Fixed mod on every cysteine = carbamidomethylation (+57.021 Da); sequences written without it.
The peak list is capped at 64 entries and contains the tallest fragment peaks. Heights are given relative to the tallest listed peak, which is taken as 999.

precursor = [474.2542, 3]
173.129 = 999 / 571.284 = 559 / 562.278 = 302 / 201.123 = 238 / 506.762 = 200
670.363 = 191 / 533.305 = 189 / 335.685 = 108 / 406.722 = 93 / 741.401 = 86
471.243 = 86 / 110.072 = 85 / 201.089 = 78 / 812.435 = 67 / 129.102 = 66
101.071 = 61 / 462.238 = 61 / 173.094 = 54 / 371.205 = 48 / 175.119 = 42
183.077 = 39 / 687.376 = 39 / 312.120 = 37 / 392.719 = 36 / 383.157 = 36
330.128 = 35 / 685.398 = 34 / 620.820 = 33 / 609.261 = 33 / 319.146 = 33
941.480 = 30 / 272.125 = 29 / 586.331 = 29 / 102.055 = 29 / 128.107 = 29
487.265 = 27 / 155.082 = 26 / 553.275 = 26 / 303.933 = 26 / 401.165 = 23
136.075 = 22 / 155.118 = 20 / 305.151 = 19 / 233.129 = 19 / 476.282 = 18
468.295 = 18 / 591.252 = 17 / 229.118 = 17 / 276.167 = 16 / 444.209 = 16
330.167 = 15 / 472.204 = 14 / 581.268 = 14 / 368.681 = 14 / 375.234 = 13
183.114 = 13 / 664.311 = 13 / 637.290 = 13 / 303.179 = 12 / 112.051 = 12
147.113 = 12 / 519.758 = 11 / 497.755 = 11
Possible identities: {"KNCPHVVVGTPGR": "90%"}
Mods: only the fixed ones
Precursor error: +0.2 ppm
Backbone bonds with an ion: 5 of 12
Precursor neutral mass: 1419.741 Da
Marked peaks: 175.119 (y1) | 487.265 (y5) | 586.331 (y6) | 685.398 (y7) | 637.290 (b5) | 319.146 (b5 2+) | 368.681 (b6 2+) | 110.072 (immonium H)

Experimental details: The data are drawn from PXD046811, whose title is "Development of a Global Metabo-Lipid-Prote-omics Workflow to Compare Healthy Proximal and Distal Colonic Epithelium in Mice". The sample is from Mus musculus. Experimental condition: genotype: wild type; health: healthy. The digestion used trypsin. How were the spectra acquired? On Q Exactive HF-X, using HCD.